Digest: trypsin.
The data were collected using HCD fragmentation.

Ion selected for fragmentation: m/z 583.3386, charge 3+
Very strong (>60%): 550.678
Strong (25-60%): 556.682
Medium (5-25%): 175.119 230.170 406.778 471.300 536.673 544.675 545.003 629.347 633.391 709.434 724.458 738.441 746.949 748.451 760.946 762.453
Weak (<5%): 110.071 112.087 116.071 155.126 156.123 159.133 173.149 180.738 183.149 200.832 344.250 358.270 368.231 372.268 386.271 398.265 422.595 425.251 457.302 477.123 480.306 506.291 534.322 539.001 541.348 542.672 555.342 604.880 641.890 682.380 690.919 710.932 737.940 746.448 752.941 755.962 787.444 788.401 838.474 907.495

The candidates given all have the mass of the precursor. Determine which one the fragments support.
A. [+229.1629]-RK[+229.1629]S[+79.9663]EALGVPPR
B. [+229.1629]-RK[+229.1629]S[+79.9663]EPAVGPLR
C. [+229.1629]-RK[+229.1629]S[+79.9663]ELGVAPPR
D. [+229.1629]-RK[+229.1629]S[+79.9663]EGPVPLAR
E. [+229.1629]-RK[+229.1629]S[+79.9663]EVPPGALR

The answer is [+229.1629]-RK[+229.1629]S[+79.9663]EPAVGPLR, option B. Matched fragment ions of the b and y series: 6 for A, 8 for B, 6 for C, 6 for D and 6 for E.

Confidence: almost certain
Assignments: 550.678 parent-H3PO4^3+, 709.434 y7, 175.119 y1, 471.300 b4-H3PO4^2+, 406.778 b3-H3PO4^2+, 230.170 tag ion, 633.391 b8-H3PO4^2+, 112.087 immonium R-NH3, 541.348 y5, 838.474 y8, 425.251 y4-NH3, 682.380 b8^2+, 555.342 b6-H3PO4^2+, 386.271 b1, 372.268 b2^2+, 907.495 y9-H3PO4, 787.444 b10^2+, 604.880 b7-H3PO4^2+, 368.231 y3-NH3